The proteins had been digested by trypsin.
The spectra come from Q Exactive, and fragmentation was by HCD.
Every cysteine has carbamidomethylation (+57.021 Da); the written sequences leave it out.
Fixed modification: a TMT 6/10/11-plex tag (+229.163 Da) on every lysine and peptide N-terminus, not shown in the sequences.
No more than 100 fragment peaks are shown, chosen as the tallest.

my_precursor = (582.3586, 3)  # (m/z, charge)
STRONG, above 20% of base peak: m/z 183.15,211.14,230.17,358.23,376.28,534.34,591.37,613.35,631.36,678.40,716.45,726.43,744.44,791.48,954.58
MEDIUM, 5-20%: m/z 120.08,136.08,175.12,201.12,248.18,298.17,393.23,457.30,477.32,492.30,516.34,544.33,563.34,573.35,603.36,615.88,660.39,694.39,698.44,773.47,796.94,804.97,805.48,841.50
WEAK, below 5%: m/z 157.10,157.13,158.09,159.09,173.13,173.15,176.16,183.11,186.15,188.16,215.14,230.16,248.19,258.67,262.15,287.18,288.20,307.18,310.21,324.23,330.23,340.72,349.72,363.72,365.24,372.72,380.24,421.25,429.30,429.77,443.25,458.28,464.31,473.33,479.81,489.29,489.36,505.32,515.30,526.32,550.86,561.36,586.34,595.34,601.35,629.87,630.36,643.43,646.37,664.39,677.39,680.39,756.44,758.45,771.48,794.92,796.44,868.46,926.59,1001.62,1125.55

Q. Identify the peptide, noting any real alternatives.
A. QVSSIPIISGGTK (very high)

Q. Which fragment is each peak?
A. b5 at 744.44; b4 at 631.36; y5 at 678.40; y4 at 591.37; intact tag at 230.17; b4-18 at 613.35; y1 at 376.28; int. IP-28 at 183.15; y3 at 534.34; int. IP at 211.14; b5-18 at 726.43; b1 at 358.23; y6 at 791.48; a5 at 716.45; b7 at 954.58; b3 at 544.33; b2 at 457.30; y5-18 at 660.39; y2 at 477.32; a4 at 603.36; int. SIP at 298.17; b6 at 841.50; a3 at 516.34; y6-18 at 773.47; int. SI at 201.12; y4-18 at 573.35; y3-18^2 at 258.67; b3-18 at 526.32; a7 at 926.59; a2 at 429.30; y4-18^2 at 287.18; int. SI-28 at 173.13; a1 at 330.23; int. IPI at 324.23; y8 at 1001.62; y2-18^2 at 230.16; int. SI-18 at 183.11

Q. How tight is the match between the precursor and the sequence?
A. The theoretical m/z is 582.3573, which gives an error of +2.3 ppm.

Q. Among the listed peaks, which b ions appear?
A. b1, b2, b3, b4, b5, b6 and b7.